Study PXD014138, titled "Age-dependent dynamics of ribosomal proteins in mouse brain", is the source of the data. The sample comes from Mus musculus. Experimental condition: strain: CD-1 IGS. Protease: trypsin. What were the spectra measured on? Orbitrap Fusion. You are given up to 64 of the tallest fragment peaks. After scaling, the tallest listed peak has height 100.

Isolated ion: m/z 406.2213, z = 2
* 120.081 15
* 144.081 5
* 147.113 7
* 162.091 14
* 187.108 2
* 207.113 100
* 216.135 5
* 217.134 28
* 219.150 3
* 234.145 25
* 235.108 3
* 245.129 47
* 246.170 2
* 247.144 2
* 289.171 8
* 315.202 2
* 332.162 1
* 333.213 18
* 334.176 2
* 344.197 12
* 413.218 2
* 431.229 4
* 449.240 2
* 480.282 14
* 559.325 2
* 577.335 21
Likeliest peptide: SFPFVSK
Conf.: 0.99
Elemental formula: C40H58N8O10
Theoretical neutral mass: 810.4276 Da
Bonds covered: 5 of 6
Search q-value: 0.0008
Explained peaks: 120.081 = immonium F | 147.113 = y1 | 187.108 = int VS | 207.113 = a2 | 216.135 = y2-H2O | 217.134 = int FP-CO | 219.150 = int FV-CO | 234.145 = y2 | 235.108 = b2 | 245.129 = int FP | 247.144 = int FV | 289.171 = y5^2 | 315.202 = y3-H2O | 332.162 = b3 | 333.213 = y3 | 334.176 = int FVS | 344.197 = int PFV | 431.229 = int PFVS | 480.282 = y4 | 559.325 = y5-H2O | 577.335 = y5